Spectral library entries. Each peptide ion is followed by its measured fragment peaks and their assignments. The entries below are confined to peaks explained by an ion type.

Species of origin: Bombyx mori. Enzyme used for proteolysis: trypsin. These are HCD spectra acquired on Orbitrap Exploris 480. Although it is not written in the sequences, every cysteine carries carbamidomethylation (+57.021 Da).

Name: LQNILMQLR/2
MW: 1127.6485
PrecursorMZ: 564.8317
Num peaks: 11
158.0926 25 y_1-NH3
175.1192 100 y_1
225.1234 39 b_2-NH3
242.1502 90 b_2
322.1869 23 y_5-NH3^2+
356.1922 13 b_3
530.2808 15 y_4-NH3
547.3060 55 y_4
660.3880 45 y_5
773.4724 14 y_6
887.5168 67 y_7
Estimated probability: 0.99

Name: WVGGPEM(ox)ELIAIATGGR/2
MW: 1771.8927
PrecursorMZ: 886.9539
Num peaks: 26
159.0920 46 imm W
175.1195 26 y_1
212.1030 11 internal GGP
227.1024 14 internal PE
258.1604 88 a_2
286.1558 22 b_2
289.1628 21 y_3
374.1386 15 internal PEM(ox)
390.2120 30 y_4
461.2484 81 y_5
574.3319 37 y_6
645.3703 100 y_7
687.3651 19 y_13^2+
687.8621 19 y_13^2+ iso1
758.4548 67 y_8
871.5401 49 y_9
878.4400 13 parent-NH3^2+
1000.5826 47 y_10
1083.6243 25 y_11-CH4SO
1147.6122 22 y_11
1309.7224 17 y_13-CH4SO
1366.7310 11 y_14-CH4SO
1373.7075 14 y_13
1423.7622 45 y_15-CH4SO
1424.7581 48 y_15-CH4SO iso1
1487.7515 34 y_15
Estimated probability: 0.99